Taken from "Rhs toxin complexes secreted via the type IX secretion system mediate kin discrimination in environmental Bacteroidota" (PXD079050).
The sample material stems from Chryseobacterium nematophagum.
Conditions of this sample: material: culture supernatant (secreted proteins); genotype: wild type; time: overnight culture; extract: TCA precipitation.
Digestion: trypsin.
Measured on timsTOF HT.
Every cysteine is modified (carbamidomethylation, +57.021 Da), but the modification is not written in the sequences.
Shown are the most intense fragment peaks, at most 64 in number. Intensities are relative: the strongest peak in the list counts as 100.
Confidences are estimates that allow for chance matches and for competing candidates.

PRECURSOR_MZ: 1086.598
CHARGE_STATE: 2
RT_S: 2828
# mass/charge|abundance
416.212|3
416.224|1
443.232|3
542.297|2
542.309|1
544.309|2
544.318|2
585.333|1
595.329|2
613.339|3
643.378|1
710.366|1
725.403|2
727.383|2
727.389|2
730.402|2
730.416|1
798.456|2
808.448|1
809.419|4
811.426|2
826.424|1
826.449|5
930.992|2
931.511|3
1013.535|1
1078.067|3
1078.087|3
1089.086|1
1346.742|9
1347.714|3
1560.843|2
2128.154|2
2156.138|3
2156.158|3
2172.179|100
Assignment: TPLMVANVPYGSVLSVKPGDK
Confidence in the match: very strong
Mods: none | Molecular formula: C98H162N24O29S | Calculated monoisotopic mass: 2171.1660 Da | Intensity explained: 80% | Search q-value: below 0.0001 | Source protein: DNA-directed RNA polymerase subunit beta' (rpoC, A0A3M7L5P4) | Taxon: Chryseobacterium nematophagum | Residues whose order the peaks leave open: T1-L3, P9-L14, P18-D20
Fragment annotation:
ion	m/z
y4	416.212
b4	443.232
b5	542.297
y5	544.309
b6-H2O	595.329
b6	613.339
y6	643.378
b7-NH3	710.366
b7	727.383
y7	730.416
a8	798.456
b8-H2O	808.448
b8-NH3	809.419
b8	826.449
y18²⁺	930.992
b20²⁺	1013.535
prec-NH3²⁺	1078.087
y13	1346.742
prec	2172.179